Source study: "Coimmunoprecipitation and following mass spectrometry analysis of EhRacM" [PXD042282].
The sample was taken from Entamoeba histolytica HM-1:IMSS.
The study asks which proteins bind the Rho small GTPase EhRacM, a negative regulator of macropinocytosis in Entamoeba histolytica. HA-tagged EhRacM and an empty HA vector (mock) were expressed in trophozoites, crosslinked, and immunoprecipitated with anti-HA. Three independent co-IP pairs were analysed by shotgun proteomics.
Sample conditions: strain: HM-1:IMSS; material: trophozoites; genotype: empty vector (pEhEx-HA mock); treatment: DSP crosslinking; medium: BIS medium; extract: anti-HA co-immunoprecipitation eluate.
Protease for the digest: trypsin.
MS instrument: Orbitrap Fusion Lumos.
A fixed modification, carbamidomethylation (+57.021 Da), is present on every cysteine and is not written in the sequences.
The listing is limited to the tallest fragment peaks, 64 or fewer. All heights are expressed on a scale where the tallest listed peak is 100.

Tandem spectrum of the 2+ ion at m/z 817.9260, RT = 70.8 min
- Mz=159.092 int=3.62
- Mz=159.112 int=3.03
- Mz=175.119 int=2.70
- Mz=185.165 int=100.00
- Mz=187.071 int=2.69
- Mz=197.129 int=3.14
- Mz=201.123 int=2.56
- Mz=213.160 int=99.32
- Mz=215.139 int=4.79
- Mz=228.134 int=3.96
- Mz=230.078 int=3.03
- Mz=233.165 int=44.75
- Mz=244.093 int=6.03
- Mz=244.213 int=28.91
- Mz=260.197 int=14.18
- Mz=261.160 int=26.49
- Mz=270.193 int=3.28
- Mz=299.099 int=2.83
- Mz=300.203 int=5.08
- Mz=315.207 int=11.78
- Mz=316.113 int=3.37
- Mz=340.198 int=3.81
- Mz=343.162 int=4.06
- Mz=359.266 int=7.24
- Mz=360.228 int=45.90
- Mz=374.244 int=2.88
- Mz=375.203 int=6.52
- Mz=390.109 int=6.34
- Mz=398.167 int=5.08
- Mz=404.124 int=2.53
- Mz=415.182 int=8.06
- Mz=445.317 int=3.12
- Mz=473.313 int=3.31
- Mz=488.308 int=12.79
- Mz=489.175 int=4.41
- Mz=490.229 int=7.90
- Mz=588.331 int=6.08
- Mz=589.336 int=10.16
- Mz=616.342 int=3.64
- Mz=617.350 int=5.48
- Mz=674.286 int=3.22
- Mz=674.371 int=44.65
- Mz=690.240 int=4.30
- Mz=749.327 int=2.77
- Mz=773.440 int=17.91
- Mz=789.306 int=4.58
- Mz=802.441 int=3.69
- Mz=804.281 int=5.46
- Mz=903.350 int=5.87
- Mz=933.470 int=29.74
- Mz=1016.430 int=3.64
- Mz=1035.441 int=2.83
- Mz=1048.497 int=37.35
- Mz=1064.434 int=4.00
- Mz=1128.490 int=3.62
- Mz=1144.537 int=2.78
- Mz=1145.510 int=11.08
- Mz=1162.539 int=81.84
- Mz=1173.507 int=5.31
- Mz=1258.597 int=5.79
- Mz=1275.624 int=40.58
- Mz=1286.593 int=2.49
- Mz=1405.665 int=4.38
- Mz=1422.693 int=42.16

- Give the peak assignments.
  m/z 260.197: y2
m/z 359.266: y3
m/z 488.308: y4
m/z 617.350: y5
m/z 674.371: y6
m/z 773.440: y7
m/z 933.470: y8
m/z 1048.497: y9
m/z 1162.539: y10
m/z 1275.624: y11
m/z 1422.693: y12
m/z 213.160: b2
m/z 360.228: b3
m/z 473.313: b4
m/z 1144.537: y10-H2O
m/z 1145.510: y10-NH3
m/z 1405.665: y12-NH3
m/z 185.165: a2
m/z 445.317: a4
m/z 187.071: int GE
m/z 228.134: int LN
m/z 230.078: int ND
m/z 233.165: int IF-CO
m/z 261.160: int IF
m/z 316.113: int GEE
m/z 343.162: int LND
m/z 374.244: int IFL
m/z 375.203: int FLN
m/z 390.109: int NDC
m/z 415.182: int VGEE
m/z 489.175: int NDCV
m/z 490.229: int FLND

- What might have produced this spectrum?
  VIFLNDCVGEEVIK 0.99

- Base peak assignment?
  m/z 185.165 represents a2, namely the first 2 residues (VI), charge 1+, minus CO.